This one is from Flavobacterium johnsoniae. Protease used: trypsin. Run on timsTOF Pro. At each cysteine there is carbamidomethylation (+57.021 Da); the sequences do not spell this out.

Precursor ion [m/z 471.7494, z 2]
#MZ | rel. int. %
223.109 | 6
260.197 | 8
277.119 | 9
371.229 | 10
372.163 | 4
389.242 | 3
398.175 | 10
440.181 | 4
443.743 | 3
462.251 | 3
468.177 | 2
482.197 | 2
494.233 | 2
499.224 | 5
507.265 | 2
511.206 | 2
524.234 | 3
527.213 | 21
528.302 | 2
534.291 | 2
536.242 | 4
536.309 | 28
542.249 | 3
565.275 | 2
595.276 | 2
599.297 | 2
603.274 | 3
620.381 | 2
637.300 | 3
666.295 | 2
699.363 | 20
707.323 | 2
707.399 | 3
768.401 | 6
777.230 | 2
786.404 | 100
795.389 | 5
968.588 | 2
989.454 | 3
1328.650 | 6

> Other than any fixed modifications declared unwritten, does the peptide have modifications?
No modification to report.

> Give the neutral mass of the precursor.
Neutral mass: 941.484 Da; formula: (m/z − 1.00728) × 2.

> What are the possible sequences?
1. GVSYFEIK (confident)

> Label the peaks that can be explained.
y2 = 260.197, FE internal = 277.119, y3-H2O = 371.229, y3 = 389.242, YFE internal = 440.181, SYFE internal = 527.213, y4 = 536.309, y6-H2O = 768.401, y6 = 786.404

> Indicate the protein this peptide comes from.
DUF4349 domain-containing protein (SAMN05444388_108148, A0A1M5RH94), residues 129 to 136.

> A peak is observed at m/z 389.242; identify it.
m/z 389.242 = y3; the last 3 residues (EIK), charge 1+.